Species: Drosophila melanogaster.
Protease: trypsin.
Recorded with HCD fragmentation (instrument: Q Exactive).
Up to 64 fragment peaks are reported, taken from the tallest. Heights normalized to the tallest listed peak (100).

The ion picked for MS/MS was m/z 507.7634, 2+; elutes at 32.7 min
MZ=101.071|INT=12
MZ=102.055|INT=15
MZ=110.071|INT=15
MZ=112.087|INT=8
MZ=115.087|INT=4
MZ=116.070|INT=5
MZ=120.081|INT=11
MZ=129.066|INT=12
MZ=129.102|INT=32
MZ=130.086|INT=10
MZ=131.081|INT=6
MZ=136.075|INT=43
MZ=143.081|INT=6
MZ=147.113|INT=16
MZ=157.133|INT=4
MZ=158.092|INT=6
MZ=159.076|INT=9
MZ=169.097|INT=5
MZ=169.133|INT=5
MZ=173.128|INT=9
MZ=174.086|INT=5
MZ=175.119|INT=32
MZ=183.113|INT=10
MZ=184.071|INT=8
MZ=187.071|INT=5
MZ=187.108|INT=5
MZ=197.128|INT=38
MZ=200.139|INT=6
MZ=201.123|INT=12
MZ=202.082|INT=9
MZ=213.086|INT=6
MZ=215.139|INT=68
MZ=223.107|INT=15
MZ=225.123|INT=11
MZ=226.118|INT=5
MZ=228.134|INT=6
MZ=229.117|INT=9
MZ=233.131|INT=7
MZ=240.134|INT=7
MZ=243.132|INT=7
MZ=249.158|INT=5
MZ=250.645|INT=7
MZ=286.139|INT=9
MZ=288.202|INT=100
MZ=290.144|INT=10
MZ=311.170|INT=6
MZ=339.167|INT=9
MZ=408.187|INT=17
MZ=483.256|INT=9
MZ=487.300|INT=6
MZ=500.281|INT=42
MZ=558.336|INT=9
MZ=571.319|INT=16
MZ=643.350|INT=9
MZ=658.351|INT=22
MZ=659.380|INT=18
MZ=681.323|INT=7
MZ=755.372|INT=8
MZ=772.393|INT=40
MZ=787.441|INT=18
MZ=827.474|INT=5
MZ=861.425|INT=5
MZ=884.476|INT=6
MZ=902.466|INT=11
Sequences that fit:
  EINSAPDLR | very strong, 99%
Modifications: none
Molecular formula: C42H71N13O16
Calculated mass: 1013.5142 Da
Organism: Drosophila melanogaster
Ion assignments: 102.055 -> a1 | 112.087 -> imm(R-NH3) | 131.081 -> internal SA-CO | 158.092 -> y1-NH3 | 159.076 -> internal SA | 169.097 -> internal AP | 174.086 -> internal NS-CO | 175.119 -> y1 | 184.071 -> internal NS-H2O | 200.139 -> internal IN-CO | 201.123 -> internal DL-CO | 202.082 -> internal NS | 213.086 -> internal PD | 215.139 -> a2 | 225.123 -> b2-H2O | 228.134 -> internal IN | 229.117 -> internal DL | 243.132 -> b2 | 250.645 -> y4^2 | 288.202 -> y2 | 339.167 -> b3-H2O | 483.256 -> y4-NH3 | 500.281 -> y4 | 571.319 -> y5 | 658.351 -> y6 | 755.372 -> y7-NH3 | 772.393 -> y7